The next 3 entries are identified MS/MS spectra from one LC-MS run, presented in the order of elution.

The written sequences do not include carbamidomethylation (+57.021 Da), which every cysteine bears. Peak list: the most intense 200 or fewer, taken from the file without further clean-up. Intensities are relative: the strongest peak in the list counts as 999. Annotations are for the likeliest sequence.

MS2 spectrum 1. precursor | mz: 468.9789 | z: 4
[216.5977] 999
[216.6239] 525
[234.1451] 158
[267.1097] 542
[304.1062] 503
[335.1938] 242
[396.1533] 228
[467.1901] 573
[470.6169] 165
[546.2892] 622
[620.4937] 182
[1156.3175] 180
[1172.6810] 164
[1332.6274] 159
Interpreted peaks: 234.1451 = y2, 267.1097 = b2, 335.1938 = y3, 396.1533 = b3, 467.1901 = b4, 546.2892 = y5
Putative peptide: HEEAPGHRPTTNPNTSK 90%

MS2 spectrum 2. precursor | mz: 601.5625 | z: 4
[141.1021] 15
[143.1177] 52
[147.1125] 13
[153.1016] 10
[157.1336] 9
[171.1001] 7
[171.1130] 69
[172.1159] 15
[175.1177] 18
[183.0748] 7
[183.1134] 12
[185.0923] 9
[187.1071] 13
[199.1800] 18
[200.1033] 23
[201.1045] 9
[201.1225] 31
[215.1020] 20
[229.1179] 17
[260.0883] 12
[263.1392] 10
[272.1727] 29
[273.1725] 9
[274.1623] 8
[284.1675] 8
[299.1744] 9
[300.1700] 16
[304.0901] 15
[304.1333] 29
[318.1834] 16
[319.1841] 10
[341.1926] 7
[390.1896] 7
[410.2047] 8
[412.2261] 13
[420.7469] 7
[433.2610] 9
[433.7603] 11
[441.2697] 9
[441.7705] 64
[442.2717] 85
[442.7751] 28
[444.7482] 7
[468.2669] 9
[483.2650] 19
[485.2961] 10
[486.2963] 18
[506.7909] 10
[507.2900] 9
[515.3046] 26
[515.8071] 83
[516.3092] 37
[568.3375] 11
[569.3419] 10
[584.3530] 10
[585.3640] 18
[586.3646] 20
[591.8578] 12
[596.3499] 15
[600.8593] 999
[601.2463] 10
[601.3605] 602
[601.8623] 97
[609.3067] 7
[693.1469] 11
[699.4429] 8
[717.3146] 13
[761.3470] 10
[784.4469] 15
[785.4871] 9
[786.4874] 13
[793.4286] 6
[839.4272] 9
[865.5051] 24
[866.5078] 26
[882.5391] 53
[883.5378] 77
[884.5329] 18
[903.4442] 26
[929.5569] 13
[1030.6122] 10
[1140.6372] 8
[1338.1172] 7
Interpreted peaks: 147.1125 = y1, 171.1001 = y3 2+, 201.1225 = a2, 229.1179 = b2, 284.1675 = y2, 341.1926 = y3, 410.2047 = b4-H2O, 412.2261 = y4, 483.2650 = y5, 596.3499 = y6, 839.4272 = y17 2+, 1140.6372 = y12
Putative peptide: EVAQQAVDADVHTVGVSTLAAGHK 90%

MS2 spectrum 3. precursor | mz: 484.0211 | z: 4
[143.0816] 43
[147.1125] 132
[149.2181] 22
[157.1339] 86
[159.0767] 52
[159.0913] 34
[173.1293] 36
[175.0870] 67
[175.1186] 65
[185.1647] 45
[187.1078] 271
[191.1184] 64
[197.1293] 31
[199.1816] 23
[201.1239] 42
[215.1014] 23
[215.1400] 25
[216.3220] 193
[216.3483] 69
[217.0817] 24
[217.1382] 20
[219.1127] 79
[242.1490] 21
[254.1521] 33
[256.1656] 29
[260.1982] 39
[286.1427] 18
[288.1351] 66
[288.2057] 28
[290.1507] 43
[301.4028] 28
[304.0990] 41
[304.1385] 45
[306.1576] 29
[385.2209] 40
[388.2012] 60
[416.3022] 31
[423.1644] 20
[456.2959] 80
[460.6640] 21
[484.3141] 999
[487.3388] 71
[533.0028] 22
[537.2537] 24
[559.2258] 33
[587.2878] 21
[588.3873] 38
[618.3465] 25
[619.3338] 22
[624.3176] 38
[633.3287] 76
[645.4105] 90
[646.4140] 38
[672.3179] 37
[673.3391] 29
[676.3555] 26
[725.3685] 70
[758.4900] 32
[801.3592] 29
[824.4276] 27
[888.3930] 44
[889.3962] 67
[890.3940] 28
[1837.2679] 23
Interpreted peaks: 147.1125 = y1, 187.1078 = a2, 215.1014 = b2, 254.1521 = int VGP, 286.1427 = int VGE, 385.2209 = int RDL, 416.3022 = y3, 487.3388 = y4, 588.3873 = y5, 619.3338 = int PHRDL, 645.4105 = y6, 646.4140 = y6 M+1, 673.3391 = b13 2+, 758.4900 = y7
Putative peptide: DVGPHRDLVGELGTAIRK 90%

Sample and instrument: The sample under study is from Bos taurus. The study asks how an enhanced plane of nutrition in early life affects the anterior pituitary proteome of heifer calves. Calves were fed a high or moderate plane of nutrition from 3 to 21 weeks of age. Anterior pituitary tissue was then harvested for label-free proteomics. The sample: material: anterior pituitary; time: 21 weeks of age. Proteins were digested with trypsin. How were the spectra acquired? On Q Exactive HF, using HCD.